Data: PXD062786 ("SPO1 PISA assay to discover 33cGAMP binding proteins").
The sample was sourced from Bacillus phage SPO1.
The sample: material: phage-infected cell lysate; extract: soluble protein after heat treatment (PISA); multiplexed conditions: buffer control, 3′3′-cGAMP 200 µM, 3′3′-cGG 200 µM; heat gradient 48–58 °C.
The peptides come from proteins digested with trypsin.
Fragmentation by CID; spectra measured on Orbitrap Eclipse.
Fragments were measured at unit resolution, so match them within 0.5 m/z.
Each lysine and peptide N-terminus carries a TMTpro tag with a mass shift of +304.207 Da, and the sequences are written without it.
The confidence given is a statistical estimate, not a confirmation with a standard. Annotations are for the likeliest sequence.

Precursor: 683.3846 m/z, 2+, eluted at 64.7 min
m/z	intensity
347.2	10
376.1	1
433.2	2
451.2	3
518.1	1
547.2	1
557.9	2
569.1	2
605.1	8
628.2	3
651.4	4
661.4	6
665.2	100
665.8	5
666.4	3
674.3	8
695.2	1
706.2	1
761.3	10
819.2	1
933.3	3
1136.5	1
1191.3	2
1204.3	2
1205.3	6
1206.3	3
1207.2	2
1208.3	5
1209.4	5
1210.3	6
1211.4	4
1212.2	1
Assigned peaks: 761.3 [y(7)]; 933.3 [y(9) +GD]; 433.2 [b(1) +Q]; 605.1 [b(3) +GD]; 706.2 [b(4) +T]; 674.3 [precursor-H2O^2+]
Putative IDs:
1. QGDTLTSIAR - 0.90
Modifications: only the fixed ones
Precursor error: -2.8 ppm
Explained intensity: 15%
Backbone bonds with an ion: 3 of 9
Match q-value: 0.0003
Measured neutral mass: 1364.755 Da